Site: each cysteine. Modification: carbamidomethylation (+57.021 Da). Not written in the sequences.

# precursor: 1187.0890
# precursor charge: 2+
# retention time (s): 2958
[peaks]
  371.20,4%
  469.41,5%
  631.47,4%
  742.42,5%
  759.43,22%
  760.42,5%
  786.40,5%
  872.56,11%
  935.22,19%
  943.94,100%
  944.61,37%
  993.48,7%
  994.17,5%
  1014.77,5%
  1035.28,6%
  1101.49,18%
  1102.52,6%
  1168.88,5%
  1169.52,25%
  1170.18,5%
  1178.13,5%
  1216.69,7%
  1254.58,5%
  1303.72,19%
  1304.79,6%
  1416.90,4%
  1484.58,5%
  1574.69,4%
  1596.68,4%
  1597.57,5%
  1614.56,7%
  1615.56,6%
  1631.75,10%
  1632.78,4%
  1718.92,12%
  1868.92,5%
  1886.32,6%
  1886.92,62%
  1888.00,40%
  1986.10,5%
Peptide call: QCVVPASGGTLSDSAAIQEVLDR - firm
Formula: C98H165N29O37S; Monoisotopic mass: 2372.1642 Da; Precursor error: -0.3 ppm; Matched intensity: 78%; Bonds covered: 13 of 22; Precursor neutral mass: 2372.163 Da
Fragment matches: 371.20 [b3-NH3]; 469.41 [b4-H2O]; 631.47 [y5]; 759.43 [y6]; 760.42 [y6 iso1]; 872.56 [y7]; 935.22 [y19-H2O 2+]; 943.94 [y19 2+]; 993.48 [y20 2+]; 1014.77 [y9]; 1101.49 [y10]; 1102.52 [y10 iso1]; 1178.13 [prec-H2O 2+]; 1216.69 [y11]; 1254.58 [b13-H2O]; 1303.72 [y12]; 1304.79 [y12 iso1]; 1416.90 [y13]; 1484.58 [b16-NH3]; 1574.69 [y15]; 1596.68 [b17-H2O]; 1631.75 [y16]; 1632.78 [y16 iso1]; 1718.92 [y17]; 1868.92 [y19-H2O]; 1886.92 [y19]; 1888.00 [y19 iso1]; 1986.10 [y20]

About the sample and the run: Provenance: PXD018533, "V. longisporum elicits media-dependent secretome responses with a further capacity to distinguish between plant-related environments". The specimen is from Verticillium longisporum. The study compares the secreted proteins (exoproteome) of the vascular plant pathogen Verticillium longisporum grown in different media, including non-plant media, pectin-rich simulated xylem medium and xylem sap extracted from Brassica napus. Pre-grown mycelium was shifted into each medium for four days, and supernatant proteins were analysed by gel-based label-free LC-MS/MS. Sample details: strain: Vl43; material: culture supernatant (exoproteome); medium: simulated xylem medium; time: 4 days in test medium after 4 days pre-culture. Protease: trypsin. How were the spectra acquired? On LTQ Orbitrap Velos, using CID. The fragment scans are low resolution (about ±0.5 m/z).